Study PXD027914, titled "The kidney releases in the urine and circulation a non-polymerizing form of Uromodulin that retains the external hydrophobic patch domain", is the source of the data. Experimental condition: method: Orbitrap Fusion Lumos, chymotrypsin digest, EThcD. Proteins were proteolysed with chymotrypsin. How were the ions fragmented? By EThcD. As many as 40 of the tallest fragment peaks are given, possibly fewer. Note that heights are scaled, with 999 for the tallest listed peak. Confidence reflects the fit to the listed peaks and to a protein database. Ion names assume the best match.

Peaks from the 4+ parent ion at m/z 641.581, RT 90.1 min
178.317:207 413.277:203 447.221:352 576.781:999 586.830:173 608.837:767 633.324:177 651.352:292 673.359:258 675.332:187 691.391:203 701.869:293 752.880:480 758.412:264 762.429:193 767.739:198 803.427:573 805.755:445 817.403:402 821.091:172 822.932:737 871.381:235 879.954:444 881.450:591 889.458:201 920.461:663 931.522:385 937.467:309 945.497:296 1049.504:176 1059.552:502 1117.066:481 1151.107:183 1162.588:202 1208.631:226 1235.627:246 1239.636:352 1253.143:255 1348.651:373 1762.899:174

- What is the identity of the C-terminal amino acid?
  The residue is phenylalanine (F).

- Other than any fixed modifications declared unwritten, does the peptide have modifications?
  No modifications to list.

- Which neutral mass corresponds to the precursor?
  From (m/z − 1.00728) × 4 we get 2562.295 Da.

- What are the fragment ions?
  y11 at 1235.627, y15++ at 889.458, z6 at 691.391, z8 +ND at 920.461, z9 +E at 1049.504, z10 +L at 1162.588, z12 +EG at 1348.651, z13++ +R at 752.880, z14++ +E at 817.403, z15++ +K at 881.450, z16++ +K at 945.497, z18++ +EV at 1059.552, z19++ +D at 1117.066, c4 at 447.221, c6 +EV at 675.332, c7 +K at 803.427, c8 +K at 931.522, c10++ +ER at 608.837, c11++ +E at 673.359, c12++ +G at 701.869, c13++ +L at 758.412, c14++ +E at 822.932, c15++ +N at 879.954, c16++ +D at 937.467, c20++ at 1151.107, c20+++ at 767.739, c21+++ +N at 805.755, z15+H at 1762.899

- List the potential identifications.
  SNLDEVKKEREGLENDLKSVNF, 99%

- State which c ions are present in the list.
  c4, c6, c7, c8, c10, c11, c12, c13, c14, c15, c16, c20 and c21.

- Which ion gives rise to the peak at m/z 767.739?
  The peak at m/z 767.739 is c20+++: the first 20 residues (SNLDEVKKEREGLENDLKSV), charge 3+.

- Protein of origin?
  Programmed cell death 6-interacting protein (PDCD6IP, Q8WUM4), residues 557 to 578.

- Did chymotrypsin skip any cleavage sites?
  Uncut after L3, L13 and L17; total 3.